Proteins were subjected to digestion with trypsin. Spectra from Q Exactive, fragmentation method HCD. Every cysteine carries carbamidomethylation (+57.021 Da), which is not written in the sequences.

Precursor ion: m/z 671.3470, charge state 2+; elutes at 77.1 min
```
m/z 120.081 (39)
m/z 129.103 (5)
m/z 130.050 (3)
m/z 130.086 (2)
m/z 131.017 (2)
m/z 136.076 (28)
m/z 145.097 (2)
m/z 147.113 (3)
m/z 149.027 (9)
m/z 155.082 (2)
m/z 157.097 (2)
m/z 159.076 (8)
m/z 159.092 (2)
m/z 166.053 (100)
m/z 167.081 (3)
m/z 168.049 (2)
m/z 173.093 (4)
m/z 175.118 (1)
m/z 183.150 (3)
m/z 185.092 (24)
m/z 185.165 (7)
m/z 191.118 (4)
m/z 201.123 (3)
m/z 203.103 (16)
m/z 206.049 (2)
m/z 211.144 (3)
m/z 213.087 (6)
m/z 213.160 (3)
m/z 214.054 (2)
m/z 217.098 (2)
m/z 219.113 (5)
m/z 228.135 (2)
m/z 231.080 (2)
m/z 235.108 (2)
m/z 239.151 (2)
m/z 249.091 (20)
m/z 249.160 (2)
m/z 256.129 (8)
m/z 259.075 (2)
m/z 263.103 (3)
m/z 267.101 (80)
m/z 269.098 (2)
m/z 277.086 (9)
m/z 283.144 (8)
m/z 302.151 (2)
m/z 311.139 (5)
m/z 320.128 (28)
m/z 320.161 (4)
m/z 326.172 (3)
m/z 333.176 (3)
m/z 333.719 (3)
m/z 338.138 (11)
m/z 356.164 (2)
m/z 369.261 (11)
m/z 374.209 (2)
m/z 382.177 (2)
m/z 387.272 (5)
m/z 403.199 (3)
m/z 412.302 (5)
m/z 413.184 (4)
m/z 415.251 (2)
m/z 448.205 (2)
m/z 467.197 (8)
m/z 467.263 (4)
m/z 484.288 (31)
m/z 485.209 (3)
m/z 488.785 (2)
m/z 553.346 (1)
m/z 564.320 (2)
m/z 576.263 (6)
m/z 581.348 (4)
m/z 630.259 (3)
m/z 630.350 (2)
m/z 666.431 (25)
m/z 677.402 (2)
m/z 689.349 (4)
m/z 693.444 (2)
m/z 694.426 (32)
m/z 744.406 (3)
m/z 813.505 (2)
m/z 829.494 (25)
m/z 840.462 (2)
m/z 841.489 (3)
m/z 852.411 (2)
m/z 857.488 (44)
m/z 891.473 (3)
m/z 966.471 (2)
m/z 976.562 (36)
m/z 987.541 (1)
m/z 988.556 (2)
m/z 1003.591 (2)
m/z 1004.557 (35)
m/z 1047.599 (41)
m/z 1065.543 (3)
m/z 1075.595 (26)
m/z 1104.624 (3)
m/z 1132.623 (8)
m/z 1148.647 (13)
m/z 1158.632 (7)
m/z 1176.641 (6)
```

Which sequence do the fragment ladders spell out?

The uncharged mass of the precursor at m/z 671.3470 (2+) is 1340.679 Da.

y ions read from the C-terminal end; the starting point is water plus a proton (19.018):
y1 166.053: +147.035 = M(+15.99)
y2 267.101: +101.048 = T
y3 338.138: +71.037 = A
y4 485.209: +147.071 = F
Subtracting the last y ion from MH+: 856.48 = unidentified residues

b ladder, read from the N-terminal end, beginning with a proton (1.007):
b2 213.160: +212.153 = a gap consistent with L/I + V
b3 369.261: +156.101 = R
b4 484.288: +115.027 = D
b6 694.426: +210.138 = a gap consistent with L/I + P
b7 857.488: +163.062 = Y
b8 1004.557: +147.069 = F
b9 1075.595: +71.038 = A
b10 1176.641: +101.046 = T
From the end of the b ladder to the whole peptide (MH+, less water): 147.04 = M(+15.99)

These steps get as far as {212.153}RD{210.138}YFATM[Oxidation], leaving the gaps open.

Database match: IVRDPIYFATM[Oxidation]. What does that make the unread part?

212.153 Da is IV, whose residues add up to 212.152.
210.138 Da is PI, whose residues add up to 210.137.
Its calculated mass is 1340.680 Da, and the precursor gives 1340.679.

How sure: firm
Ion assignments:
| m/z | ion |
|---|---|
| 120.081 | immonium F |
| 136.076 | immonium Y |
| 145.097 | int(AT-CO) |
| 155.082 | int(AT-H2O) |
| 166.053 | y1 |
| 173.093 | int(AT) |
| 183.150 | int(PI-CO) |
| 185.092 | int(DP-CO) |
| 185.165 | a2 |
| 191.118 | int(FA-CO) |
| 203.103 | y2-CH4SO |
| 211.144 | int(PI) |
| 213.087 | int(DP) |
| 213.160 | b2 |
| 219.113 | int(FA) |
| 249.091 | y2-H2O |
| 267.101 | y2 |
| 283.144 | int(YF-CO) |
| 302.151 | int(FAT-H2O) |
| 311.139 | int(YF) |
| 320.128 | y3-H2O |
| 320.161 | int(FAT) |
| 326.172 | int(DPI) |
| 338.138 | y3 |
| 369.261 | b3 |
| 374.209 | int(PIY) |
| 382.177 | int(YFA) |
| 467.197 | y4-H2O |
| 467.263 | b4-NH3 |
| 484.288 | b4 |
| 485.209 | y4 |
| 564.320 | b5-NH3 |
| 630.259 | y5-H2O |
| 666.431 | a6 |
| 677.402 | b6-NH3 |
| 694.426 | b6 |
| 829.494 | a7 |
| 840.462 | b7-NH3 |
| 857.488 | b7 |
| 976.562 | a8 |
| 1004.557 | b8 |
| 1047.599 | a9 |
| 1065.543 | y9-CH4SO |
| 1075.595 | b9 |
| 1148.647 | a10 |
| 1158.632 | b10-H2O |
| 1176.641 | b10 |